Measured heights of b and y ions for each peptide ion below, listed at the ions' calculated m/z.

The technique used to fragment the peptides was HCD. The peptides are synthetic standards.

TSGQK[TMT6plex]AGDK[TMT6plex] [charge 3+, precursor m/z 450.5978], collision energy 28
189.087  280 <b_2>
366.216  300 <b_5^2>
374.167  60 <b_4>
376.276  500 <y_1>
401.735  220 <b_6^2>
488.813  899 <y_5^2>
491.303  330 <y_2>
548.324  889 <y_3>
552.843  220 <y_6^2>
581.353  999 <y_7^2>
619.361  599 <y_4>
624.869  140 <y_8^2>

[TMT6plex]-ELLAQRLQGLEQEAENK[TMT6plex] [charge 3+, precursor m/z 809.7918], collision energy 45
359.213  999 <b_1>
376.276  400 <y_1>
470.793  80 <b_6^2>
472.297  789 <b_2>
490.319  310 <y_2>
585.381  719 <b_3>
591.364  30 <b_8^2>
619.361  150 <y_3>
619.875  70 <b_9^2>
656.418  480 <b_4>
676.417  60 <b_10^2>
690.398  160 <y_4>
740.938  100 <b_11^2>
784.477  200 <b_5>
804.967  50 <b_12^2>
819.441  70 <y_5>
869.488  50 <b_13^2>
1053.662  30 <b_7>
1076.542  30 <y_7>
1246.648  20 <y_9>
1351.826  20 <b_10>

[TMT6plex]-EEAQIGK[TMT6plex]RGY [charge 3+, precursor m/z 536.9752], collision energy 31
239.103  150 <y_2>
359.213  250 <b_1>
395.204  50 <y_3>
461.787  100 <y_6^2>
488.255  799 <b_2>
559.292  749 <b_3>
561.335  749 <y_8^2>
607.861  300 <b_7^2>
625.856  450 <y_9^2>
687.351  999 <b_4>
800.435  150 <b_5>
809.483  100 <y_5>

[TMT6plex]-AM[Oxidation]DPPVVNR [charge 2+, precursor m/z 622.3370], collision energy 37
175.119  50 <y_1>
301.207  40 <b_1>
563.270  130 <b_3>
584.352  20 <y_5>
660.322  20 <b_4>
681.404  999 <y_6>
856.444  20 <b_6>

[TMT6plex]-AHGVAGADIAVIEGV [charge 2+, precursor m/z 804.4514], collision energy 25
304.150  30 <y_3>
417.234  60 <y_4>
438.266  10 <b_2>
454.743  160 <b_8^2>
511.285  220 <b_9^2>
516.303  20 <y_5>
546.804  999 <b_10^2>
587.340  10 <y_6>
594.356  20 <b_4>
596.338  749 <b_11^2>
652.880  180 <b_12^2>
717.401  180 <b_13^2>
745.912  70 <b_14^2>
793.452  10 <b_7>
908.479  40 <b_8>
1021.563  50 <b_9>
1092.600  80 <b_10>
1191.668  120 <b_11>
1304.752  30 <b_12>